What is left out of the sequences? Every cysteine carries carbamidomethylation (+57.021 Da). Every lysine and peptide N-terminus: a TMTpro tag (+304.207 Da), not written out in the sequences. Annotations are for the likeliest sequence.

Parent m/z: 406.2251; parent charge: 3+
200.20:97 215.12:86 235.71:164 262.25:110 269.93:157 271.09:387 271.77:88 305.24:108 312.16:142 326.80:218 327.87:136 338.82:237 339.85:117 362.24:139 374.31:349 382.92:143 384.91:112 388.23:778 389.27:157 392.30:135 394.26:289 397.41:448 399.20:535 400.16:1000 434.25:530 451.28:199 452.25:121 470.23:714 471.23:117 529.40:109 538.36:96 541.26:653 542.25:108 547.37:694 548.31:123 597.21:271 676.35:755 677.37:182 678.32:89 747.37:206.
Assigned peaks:
- 200.20: y3++
- 235.71: y4++
- 271.09: y5++
- 312.16: y2
- 326.80: y6-H2O++
- 374.31: b4++
- 392.30: y7++
- 399.20: y3
- 400.16: parent-H2O+++
- 434.25: b1
- 470.23: y4
- 471.23: y4 isotope
- 529.40: b2-H2O
- 541.26: y5
- 542.25: y5 isotope
- 547.37: b2
- 548.31: b2 isotope
- 676.35: b3
- 677.37: b3 isotope
- 747.37: b4
Candidates, best first:
* ELEAASHR (prob. 99%)
Modified residues: only the fixed ones | Formula: C45[13C]7H86N14[15N]2O17 | Theoretical neutral mass: 1215.6532 Da | Error: +0.2 ppm | Share of listed intensity explained: 65% | Bond coverage: 6 of 7 | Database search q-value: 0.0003 | Species: Rattus norvegicus | Order not shown by the fragments: H7-R8

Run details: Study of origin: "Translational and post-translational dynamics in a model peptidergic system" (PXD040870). Sample: Rattus norvegicus. Proteome and phosphoproteome of rat supraoptic nucleus (neuronal cell bodies) and neurointermediate lobe (axonal terminals) were compared between control rats and rats water-deprived for 48 hours. Samples were TMTpro 16-plex labelled, pooled and fractionated by high pH reversed-phase chromatography before LC-MS/MS. Experimental condition: strain: Sprague Dawley; material: supraoptic nucleus (neuronal cell bodies); group: treatments mixed within TMT plex: control and 48 h water deprivation; fraction: 13. Peptides were produced with trypsin as the protease. Measured on Orbitrap Fusion Lumos (CID). MS2 resolution: low (0.5 m/z tolerance).